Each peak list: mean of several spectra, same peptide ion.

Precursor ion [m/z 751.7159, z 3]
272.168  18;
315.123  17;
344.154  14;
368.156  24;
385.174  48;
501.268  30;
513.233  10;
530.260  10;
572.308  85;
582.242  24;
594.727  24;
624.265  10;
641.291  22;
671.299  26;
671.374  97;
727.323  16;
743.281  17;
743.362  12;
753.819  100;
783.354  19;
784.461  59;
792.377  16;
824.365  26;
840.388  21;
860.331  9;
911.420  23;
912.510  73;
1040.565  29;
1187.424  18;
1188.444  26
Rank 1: QQQQQQAASSQQQLVATQPR, 99%
Chemical formula: C91H153N33O34
Calculated monoisotopic mass: 2252.1258 Da
Share of listed intensity explained: 61%
Residues whose order the peaks leave open: Q6-A7, S9-Q11, T17-Q18, P19-R20
Explained peaks: y2 (272.17) | int SQQ (344.15) | b3-NH3 (368.16) | b3 (385.17) | y4 (501.27) | b4 (513.23) | y5 (572.31) | b5-NH3 (624.27) | b5 (641.29) | y6 (671.37) | y7 (784.46) | b7 (840.39) | b8 (911.42) | y8 (912.51) | y9 (1040.57)

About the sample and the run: Source species: Zea mays. Fragmentation by CID.